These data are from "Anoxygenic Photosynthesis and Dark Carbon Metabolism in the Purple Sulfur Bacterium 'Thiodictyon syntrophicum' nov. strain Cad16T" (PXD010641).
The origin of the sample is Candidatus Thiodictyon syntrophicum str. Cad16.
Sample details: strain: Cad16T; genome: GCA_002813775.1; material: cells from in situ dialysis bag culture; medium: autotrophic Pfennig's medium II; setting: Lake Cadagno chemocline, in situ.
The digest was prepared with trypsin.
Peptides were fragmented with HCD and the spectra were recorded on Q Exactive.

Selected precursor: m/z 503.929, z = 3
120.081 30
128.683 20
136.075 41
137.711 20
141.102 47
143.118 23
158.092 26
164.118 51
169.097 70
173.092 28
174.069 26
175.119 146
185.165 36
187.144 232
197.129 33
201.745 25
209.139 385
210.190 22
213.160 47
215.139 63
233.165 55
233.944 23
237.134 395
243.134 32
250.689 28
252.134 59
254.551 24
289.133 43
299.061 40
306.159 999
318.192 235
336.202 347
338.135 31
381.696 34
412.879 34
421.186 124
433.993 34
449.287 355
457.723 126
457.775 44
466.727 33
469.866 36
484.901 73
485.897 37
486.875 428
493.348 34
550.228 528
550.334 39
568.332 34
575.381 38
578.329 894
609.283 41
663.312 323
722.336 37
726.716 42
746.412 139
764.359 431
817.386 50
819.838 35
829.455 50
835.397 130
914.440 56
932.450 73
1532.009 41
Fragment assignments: 141.102 PA-CO internal; 158.092 y1-NH3; 169.097 PA internal; 173.092 AT internal; 175.119 y1; 185.165 VL-CO internal; 187.144 TI-CO internal; 197.129 TI-H2O internal; 209.139 a2; 213.160 VL internal; 215.139 TI internal; 237.134 b2; 243.134 LE internal; 289.133 y2-NH3; 306.159 y2; 318.192 b3-H2O; 336.202 b3; 421.186 y3; 449.287 b4; 457.723 y8-H2O++; 466.727 y8++; 550.228 y4; 550.334 a5; 578.329 b5; 663.312 y5; 746.412 b7; 764.359 y6; 817.386 y7-H2O; 829.455 b8-H2O; 835.397 y7; 914.440 y8-H2O; 932.450 y8
Assignment: HVVLEPATIEDMR, firm
Mods: none | Elemental formula: C65H108N18O21S | Explained intensity: 81% | Cleavages seen: 11 of 12 | Protein match: Chlorophyllide a reductase iron protein subunit X (THSYN_31095, A0A2K8UIH0) | Residues: 312-324 | Organism: Candidatus Thiodictyon | Order not shown by the fragments: H1-V2